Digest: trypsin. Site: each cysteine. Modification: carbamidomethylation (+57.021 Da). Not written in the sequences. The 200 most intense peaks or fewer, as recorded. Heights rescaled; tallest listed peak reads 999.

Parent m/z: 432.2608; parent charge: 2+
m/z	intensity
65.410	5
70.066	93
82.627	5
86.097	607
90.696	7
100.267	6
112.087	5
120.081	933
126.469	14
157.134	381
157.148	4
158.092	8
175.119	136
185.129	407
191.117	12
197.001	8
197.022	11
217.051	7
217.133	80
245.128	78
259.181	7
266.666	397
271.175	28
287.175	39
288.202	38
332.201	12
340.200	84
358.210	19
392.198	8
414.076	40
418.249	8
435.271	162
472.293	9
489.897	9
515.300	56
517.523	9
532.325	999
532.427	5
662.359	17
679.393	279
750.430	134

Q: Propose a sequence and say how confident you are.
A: LAFPFLR 0.99

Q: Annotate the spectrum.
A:
- y1, 175.119
- y2, 288.202
- y3, 435.271
- y4, 532.325
- y4²⁺, 266.666
- y5, 679.393
- y5²⁺, 340.200
- y6, 750.430
- b2, 185.129
- b3, 332.201
- y1-NH3, 158.092
- y2-NH3, 271.175
- y3-NH3, 418.249
- y4-NH3, 515.300
- a2, 157.134
- FP-CO internal, 217.133
- FP internal, 245.128
- PFL internal, 358.210
- FPF internal, 392.198
- imm(P), 70.066
- imm(L/I), 86.097
- imm(R-NH3), 112.087
- imm(F), 120.081

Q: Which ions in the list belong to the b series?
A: b2 and b3.

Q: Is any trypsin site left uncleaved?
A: The peptide contains none.

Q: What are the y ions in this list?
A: y1, y2, y3, y4, y5 and y6.

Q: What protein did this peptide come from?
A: lysine--tRNA ligase (SMACR_01083, A0A8S8ZWU0), residues 584 to 590.